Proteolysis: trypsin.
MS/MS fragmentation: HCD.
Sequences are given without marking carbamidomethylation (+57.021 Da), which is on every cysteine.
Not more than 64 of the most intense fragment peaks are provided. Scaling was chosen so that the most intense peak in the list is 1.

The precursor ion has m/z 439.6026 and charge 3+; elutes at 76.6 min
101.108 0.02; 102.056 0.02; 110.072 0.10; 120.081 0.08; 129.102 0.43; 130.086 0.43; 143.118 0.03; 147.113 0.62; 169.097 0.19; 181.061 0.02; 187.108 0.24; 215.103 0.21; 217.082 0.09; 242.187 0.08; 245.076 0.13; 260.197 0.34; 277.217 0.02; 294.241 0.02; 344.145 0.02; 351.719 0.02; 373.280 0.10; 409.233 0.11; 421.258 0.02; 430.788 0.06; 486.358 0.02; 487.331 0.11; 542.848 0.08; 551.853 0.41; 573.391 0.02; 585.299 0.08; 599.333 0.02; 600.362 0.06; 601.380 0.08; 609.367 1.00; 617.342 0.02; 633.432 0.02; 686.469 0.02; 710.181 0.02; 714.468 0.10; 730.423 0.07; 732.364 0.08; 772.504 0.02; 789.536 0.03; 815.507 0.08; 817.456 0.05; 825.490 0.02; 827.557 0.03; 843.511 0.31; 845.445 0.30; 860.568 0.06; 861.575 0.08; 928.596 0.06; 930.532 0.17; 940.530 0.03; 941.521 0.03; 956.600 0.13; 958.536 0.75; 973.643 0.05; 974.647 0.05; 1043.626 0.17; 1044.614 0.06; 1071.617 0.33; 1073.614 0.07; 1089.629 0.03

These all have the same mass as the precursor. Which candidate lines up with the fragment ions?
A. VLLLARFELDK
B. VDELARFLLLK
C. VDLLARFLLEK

Candidate B.

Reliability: 99%
Interpreted peaks:
- 609.37: y(10)++
- 147.11: y(1)+
- 129.10: y(1)-H2O+
- 130.09: y(1)-NH3+
- 551.85: y(9)++
- 260.20: y(2)+
- 187.11: a(2)+
- 215.10: b(2)+
- 245.08: internal DE
- 487.33: y(8)++
- 373.28: y(3)+
- 217.08: internal DE-CO
- 242.19: y(2)-H2O+
- 542.85: y(9)-H2O++
- 120.08: imm F
- 860.57: y(7)+
- 430.79: y(7)++
- 600.36: y(10)-H2O++
- 789.54: y(6)+
- 344.15: b(3)+
- 633.43: y(5)+
- 101.11: imm K
- 102.06: imm E
- 772.50: y(6)-NH3+